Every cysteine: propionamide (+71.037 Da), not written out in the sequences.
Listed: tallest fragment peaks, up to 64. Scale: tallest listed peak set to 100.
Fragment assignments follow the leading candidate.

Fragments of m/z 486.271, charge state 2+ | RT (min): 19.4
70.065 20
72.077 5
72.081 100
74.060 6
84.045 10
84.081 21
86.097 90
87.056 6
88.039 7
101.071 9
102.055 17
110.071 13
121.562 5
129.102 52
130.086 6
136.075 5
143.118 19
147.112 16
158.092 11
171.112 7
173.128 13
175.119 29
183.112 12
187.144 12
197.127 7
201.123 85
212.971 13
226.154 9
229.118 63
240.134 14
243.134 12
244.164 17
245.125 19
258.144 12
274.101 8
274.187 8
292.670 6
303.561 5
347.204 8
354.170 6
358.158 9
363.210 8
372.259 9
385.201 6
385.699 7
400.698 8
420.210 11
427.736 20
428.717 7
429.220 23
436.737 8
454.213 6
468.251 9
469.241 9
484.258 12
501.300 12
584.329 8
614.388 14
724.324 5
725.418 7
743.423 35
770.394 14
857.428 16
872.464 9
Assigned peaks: 147.11 -> y1 | 244.16 -> y2 | 372.26 -> y3 | 501.30 -> y4 | 614.39 -> y5 | 743.42 -> y6 | 872.46 -> y7 | 436.74 -> y7(2+) | 229.12 -> b2 | 358.16 -> b3 | 129.10 -> y1-H2O | 130.09 -> y1-NH3 | 226.15 -> y2-H2O | 725.42 -> y6-H2O | 363.21 -> y6-H2O(2+) | 427.74 -> y7-H2O(2+) | 201.12 -> a2 | 240.13 -> internal EK-H2O | 243.13 -> internal EL | 258.14 -> internal EK | 70.07 -> P immonium | 72.08 -> V immonium | 84.05 -> E-H2O immonium | 84.08 -> K-NH3 immonium | 86.10 -> L/I immonium | 102.06 -> E immonium
Hits:
1. VEELEKPK (0.90)
Chemical formula: C43H74N10O15
Calculated mass: 970.5335 Da
Cleavages seen: 7 of 7
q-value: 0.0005
Source protein: Craniofacial development protein 2 (CFDP2, O02751)
Protein positions: 148-155
Precursor neutral mass: 970.527 Da
Stretches of unproven order: none

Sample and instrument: organism=Bos taurus. Sample conditions: strain: German Holstein; material: kidney cortex and medulla; medium: total mixed ration, 15% crude protein. Enzyme used for proteolysis: trypsin. The peptides were measured on Q Exactive HF.